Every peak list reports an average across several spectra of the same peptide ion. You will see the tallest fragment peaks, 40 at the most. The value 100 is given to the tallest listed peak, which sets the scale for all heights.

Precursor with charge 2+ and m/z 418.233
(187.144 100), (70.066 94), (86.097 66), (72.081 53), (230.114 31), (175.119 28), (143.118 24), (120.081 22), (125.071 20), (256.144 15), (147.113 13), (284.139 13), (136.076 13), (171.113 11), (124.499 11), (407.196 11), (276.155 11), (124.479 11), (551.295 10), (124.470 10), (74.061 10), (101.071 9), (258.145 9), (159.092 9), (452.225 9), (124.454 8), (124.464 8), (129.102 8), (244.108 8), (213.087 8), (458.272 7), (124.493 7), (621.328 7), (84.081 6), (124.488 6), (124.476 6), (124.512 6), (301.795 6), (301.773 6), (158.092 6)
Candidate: TITLMEK (0.99)
Modifications: none
Formula: C36H66N8O12S
Calculated mass: 834.4521 Da
Cleavages seen: 4 of 6
From protein: Phage T7 exclusion protein (pifA, P96329)
Residues: 572-578
Organism: Escherichia coli
Order not fixed by the main ion series: T1-I2, T3-L4
Fragment ions:
(187.144 100) a_2, (70.066 94) unknown, (86.097 66) imm. L/I, (72.081 53) unknown, (230.114 31) unknown, (175.119 28) unknown, (143.118 24) unknown, (120.081 22) unknown, (125.071 20) unknown, (256.144 15) unknown, (147.113 13) y_1, (284.139 13) unknown, (136.076 13) unknown, (171.113 11) unknown, (124.499 11) unknown, (407.196 11) y_3, (276.155 11) y_2, (124.479 11) unknown, (551.295 10) unknown, (124.470 10) unknown, (74.061 10) a_1, (101.071 9) unknown, (258.145 9) y_2-18, (159.092 9) unknown, (452.225 9) unknown, (124.454 8) unknown, (124.464 8) unknown, (129.102 8) y_1-18, (244.108 8) unknown, (213.087 8) unknown, (458.272 7) unknown, (124.493 7) unknown, (621.328 7) y_5, (84.081 6) imm. K-17, (124.488 6) unknown, (124.476 6) unknown, (124.512 6) unknown, (301.795 6) unknown, (301.773 6) unknown, (158.092 6) unknown

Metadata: This one is from Escherichia coli. Fragmentation mode: HCD.